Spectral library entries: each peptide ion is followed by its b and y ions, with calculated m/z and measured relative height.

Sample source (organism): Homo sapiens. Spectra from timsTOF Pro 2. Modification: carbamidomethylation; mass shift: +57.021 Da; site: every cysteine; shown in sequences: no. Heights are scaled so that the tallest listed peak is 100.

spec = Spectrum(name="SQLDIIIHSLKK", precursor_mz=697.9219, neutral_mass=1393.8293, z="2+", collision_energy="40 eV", peaks={216.098: (38, "b2"), 275.208: (64, "y2"), 329.182: (50, "b3"), 388.292: (34, "y3"), 444.209: (80, "b4"), 475.324: (70, "y4"), 557.293: (66, "b5"), 612.383: (36, "y5"), 670.377: (55, "b6"), 725.467: (100, "y6"), 783.461: (48, "b7"), 838.551: (54, "y7"), 920.520: (26, "b8"), 951.635: (40, "y8"), 1007.552: (46, "b9"), 1066.662: (62, "y9"), 1120.636: (34, "b10"), 1179.746: (44, "y10"), 1248.731: (25, "b11")})

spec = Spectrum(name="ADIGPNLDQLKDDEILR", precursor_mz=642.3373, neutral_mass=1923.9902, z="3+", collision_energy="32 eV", peaks={357.177: (47, "b4"), 444.743: (36, "y7(2+)"), 530.330: (25, "y4"), 565.314: (47, "y9(2+)"), 568.273: (23, "b6"), 583.314: (31, "b11(2+)"), 622.828: (62, "y10(2+)"), 645.357: (31, "y5"), 679.370: (38, "y11(2+)"), 681.357: (16, "b7"), 760.384: (20, "y6"), 784.918: (100, "y13(2+)"), 796.384: (49, "b8"), 813.428: (69, "y14(2+)"), 819.404: (4, "b15(2+)"), 869.970: (70, "y15(2+)"), 888.479: (19, "y7"), 924.442: (9, "b9"), 927.484: (32, "y16(2+)"), 1001.563: (24, "y8"), 1037.526: (32, "b10"), 1129.621: (22, "y9"), 1244.648: (21, "y10")})

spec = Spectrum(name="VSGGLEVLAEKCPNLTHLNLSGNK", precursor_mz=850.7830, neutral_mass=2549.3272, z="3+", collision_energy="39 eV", peaks={244.129: (54, "b3"), 301.151: (39, "b4"), 318.177: (25, "y3"), 405.209: (39, "y4"), 414.235: (32, "b5"), 441.743: (43, "y8(2+)"), 492.267: (63, "y9(2+)"), 543.277: (68, "b6"), 632.336: (31, "y6"), 642.346: (47, "b7"), 654.357: (34, "y12(2+)"), 670.848: (5, "b13(2+)"), 734.372: (38, "y13(2+)"), 745.420: (19, "y7"), 755.430: (24, "b8"), 798.420: (34, "y14(2+)"), 826.467: (33, "b9"), 834.935: (30, "b16(2+)"), 862.941: (56, "y15(2+)"), 882.479: (33, "y8"), 898.460: (68, "y16(2+)"), 903.464: (35, "b17(2+)"), 955.002: (100, "y17(2+)"), 955.509: (38, "b10"), 960.006: (41, "b18(2+)"), 983.527: (18, "y9"), 1004.536: (37, "y18(2+)"), 1017.028: (42, "b19(2+)"), 1069.057: (69, "y19(2+)"), 1182.621: (60, "y22(2+)"), 1226.137: (31, "y23(2+)"), 1307.707: (20, "y12"), 1340.688: (17, "b13")})

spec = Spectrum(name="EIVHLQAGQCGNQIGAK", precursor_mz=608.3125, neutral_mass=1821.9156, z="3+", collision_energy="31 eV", peaks={243.134: (4, "b2"), 275.171: (10, "y3"), 360.706: (12, "b6(2+)"), 388.255: (23, "y4"), 396.224: (12, "b7(2+)"), 424.208: (13, "y8(2+)"), 424.735: (15, "b8(2+)"), 479.261: (16, "b4"), 488.237: (7, "y9(2+)"), 488.764: (7, "b9(2+)"), 516.314: (7, "y5"), 552.267: (9, "y11(2+)"), 592.345: (11, "b5"), 630.357: (26, "y6"), 654.312: (7, "b12(2+)"), 672.838: (6, "y13(2+)"), 687.378: (100, "y7"), 718.341: (12, "b13(2+)"), 720.404: (24, "b6"), 741.368: (10, "y14(2+)"), 774.883: (9, "b14(2+)"), 790.902: (12, "y15(2+)"), 791.441: (9, "b7"), 803.394: (7, "b15(2+)"), 847.409: (36, "y8"), 848.462: (20, "b8"), 975.468: (12, "y9"), 976.521: (20, "b9"), 1032.489: (9, "y10"), 1103.526: (1, "y11"), 1136.552: (8, "b10"), 1231.585: (2, "y12"), 1307.616: (4, "b12"), 1344.669: (2, "y13"), 1435.675: (2, "b13"), 1580.796: (1, "y15")})

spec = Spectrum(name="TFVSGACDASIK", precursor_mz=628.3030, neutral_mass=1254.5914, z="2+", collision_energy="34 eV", peaks={249.123: (61, "b2"), 347.229: (37, "y3"), 348.192: (50, "b3"), 418.266: (35, "y4"), 435.224: (34, "b4"), 533.293: (51, "y5"), 563.282: (21, "b6"), 693.324: (62, "y6"), 764.361: (54, "y7"), 821.382: (56, "y8"), 908.414: (100, "y9"), 909.377: (44, "b9"), 1007.483: (80, "y10"), 1109.493: (37, "b11"), 1154.551: (19, "y11")})

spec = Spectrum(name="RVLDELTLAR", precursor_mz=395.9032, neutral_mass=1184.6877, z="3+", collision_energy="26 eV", peaks={246.156: (13, "y2"), 256.177: (10, "b2"), 359.240: (38, "y3"), 369.261: (12, "b3"), 414.235: (16, "b7(2+)"), 460.288: (28, "y4"), 484.288: (20, "b4"), 573.372: (9, "y5"), 613.330: (100, "b5"), 702.414: (3, "y6"), 726.414: (10, "b6"), 817.441: (11, "y7"), 827.462: (10, "b7")})

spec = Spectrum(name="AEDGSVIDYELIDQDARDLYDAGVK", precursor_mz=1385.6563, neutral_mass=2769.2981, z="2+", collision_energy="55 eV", peaks={374.240: (96, "y4"), 559.236: (79, "b6"), 652.330: (100, "y6"), 672.320: (10, "b7"), 787.347: (67, "b8"), 1036.542: (32, "y9"), 1350.665: (69, "y12"), 1420.648: (23, "b13")})

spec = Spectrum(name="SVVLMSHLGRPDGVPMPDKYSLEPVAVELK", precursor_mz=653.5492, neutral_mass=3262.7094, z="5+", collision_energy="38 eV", peaks={260.197: (11, "y2"), 286.176: (8, "b3"), 378.237: (10, "y7(2+)"), 389.239: (12, "y3"), 399.260: (22, "b4"), 488.308: (7, "y4"), 530.301: (4, "b5"), 540.803: (8, "b10(2+)"), 559.345: (12, "y5"), 589.329: (2, "b11(2+)"), 617.333: (11, "b6"), 646.843: (8, "b12(2+)"), 658.413: (6, "y6"), 675.353: (18, "b13(2+)"), 688.395: (5, "y12(2+)"), 724.888: (100, "b14(2+)"), 745.909: (6, "y13(2+)"), 754.392: (7, "b7"), 755.466: (33, "y7"), 773.414: (5, "b15(2+)"), 794.435: (7, "y14(2+)"), 838.934: (19, "b16(2+)"), 859.955: (5, "y15(2+)"), 867.476: (6, "b8"), 884.509: (13, "y8"), 887.461: (4, "b17(2+)"), 908.482: (9, "y16(2+)"), 924.497: (1, "b9"), 944.974: (8, "b18(2+)"), 997.593: (5, "y9"), 1009.022: (7, "b19(2+)"), 1080.598: (3, "b10"), 1084.625: (22, "y10"), 1092.567: (4, "y20(2+)"), 1134.069: (4, "b21(2+)"), 1177.651: (5, "b11"), 1190.611: (5, "b22(2+)"), 1247.688: (3, "y11"), 1292.678: (5, "b12"), 1448.768: (5, "b14"), 1490.810: (3, "y13"), 1676.861: (4, "b16")})

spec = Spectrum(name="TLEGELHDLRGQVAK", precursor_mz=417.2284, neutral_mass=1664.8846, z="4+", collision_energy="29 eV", peaks={215.139: (37, "b2"), 218.150: (60, "y2"), 317.218: (55, "y3"), 386.245: (51, "y7(2+)"), 502.298: (35, "y5"), 512.288: (100, "y9(2+)"), 633.352: (45, "y11(2+)"), 658.399: (53, "y6"), 661.862: (37, "y12(2+)"), 771.484: (71, "y7"), 886.510: (42, "y8"), 1023.569: (76, "y9")})

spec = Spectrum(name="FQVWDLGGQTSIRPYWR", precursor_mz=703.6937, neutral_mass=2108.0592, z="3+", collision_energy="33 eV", peaks={276.134: (23, "b2"), 375.203: (20, "b3"), 489.269: (24, "y7(2+)"), 539.793: (25, "y8(2+)"), 561.282: (16, "b4"), 603.823: (27, "y9(2+)"), 621.314: (10, "y4"), 632.333: (28, "y10(2+)"), 660.844: (56, "y11(2+)"), 676.309: (20, "b5"), 717.386: (48, "y12(2+)"), 774.900: (55, "y13(2+)"), 789.393: (15, "b6"), 793.410: (9, "b14(2+)"), 846.414: (15, "b7"), 867.939: (78, "y14(2+)"), 903.436: (10, "b8"), 917.473: (100, "y15(2+)"), 981.503: (18, "y16(2+)")})

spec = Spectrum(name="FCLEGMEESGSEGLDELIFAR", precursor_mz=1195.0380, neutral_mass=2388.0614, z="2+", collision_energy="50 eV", peaks={246.156: (61, "y2"), 308.106: (100, "b2"), 393.224: (76, "y3"), 421.190: (77, "b3"), 506.309: (72, "y4"), 550.233: (64, "b4"), 619.393: (98, "y5"), 738.295: (93, "b6"), 748.435: (56, "y6"), 863.462: (60, "y7"), 867.338: (36, "b7"), 976.546: (84, "y8"), 996.380: (93, "b8"), 1033.568: (29, "y9"), 1227.466: (9, "b11"), 1393.696: (75, "y13"), 1413.530: (45, "b13")})

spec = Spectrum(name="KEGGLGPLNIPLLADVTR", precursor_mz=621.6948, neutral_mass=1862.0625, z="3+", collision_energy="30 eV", peaks={276.167: (7, "y2"), 337.695: (12, "y6(2+)"), 375.235: (8, "y3"), 376.719: (11, "b8(2+)"), 433.740: (6, "b9(2+)"), 442.764: (27, "y8(2+)"), 485.272: (8, "b5"), 490.262: (14, "y4"), 490.282: (17, "b10(2+)"), 499.306: (10, "y9(2+)"), 538.809: (10, "b11(2+)"), 542.293: (22, "b6"), 561.299: (26, "y5"), 595.351: (9, "b12(2+)"), 639.346: (9, "b7"), 651.893: (6, "b13(2+)"), 661.396: (6, "y12(2+)"), 674.383: (42, "y6"), 752.430: (22, "b8"), 787.467: (29, "y7"), 866.473: (53, "b9"), 884.520: (100, "y8"), 979.557: (34, "b10"), 997.604: (7, "y9"), 1076.610: (5, "b11"), 1111.647: (2, "y10"), 1189.694: (9, "b12"), 1224.731: (3, "y11")})

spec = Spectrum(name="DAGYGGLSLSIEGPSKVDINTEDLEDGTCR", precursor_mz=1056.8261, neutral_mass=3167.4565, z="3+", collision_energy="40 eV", peaks={335.150: (32, "y2"), 407.156: (72, "b4"), 464.178: (51, "b5"), 493.219: (100, "y4"), 608.246: (46, "y5"), 634.283: (31, "b7"), 655.270: (6, "y11(2+)"), 721.315: (78, "b8"), 737.288: (28, "y6"), 769.325: (45, "y13(2+)"), 816.417: (52, "b17(2+)"), 834.399: (35, "b9"), 850.372: (6, "y7"), 873.931: (39, "b18(2+)"), 882.907: (60, "y15(2+)"), 921.431: (17, "b10"), 930.473: (36, "b19(2+)"), 965.399: (28, "y8"), 1003.460: (35, "y18(2+)"), 1067.981: (40, "y19(2+)"), 1094.442: (50, "y9"), 1102.540: (35, "b22(2+)"), 1124.524: (35, "y20(2+)"), 1160.053: (35, "b23(2+)"), 1163.558: (42, "b12"), 1168.040: (43, "y21(2+)"), 1195.490: (41, "y10"), 1216.595: (23, "b24(2+)"), 1224.582: (55, "y22(2+)"), 1268.098: (25, "y23(2+)"), 1281.116: (26, "b25(2+)"), 1309.532: (44, "y11"), 1338.630: (67, "b26(2+)"), 1381.661: (33, "y26(2+)")})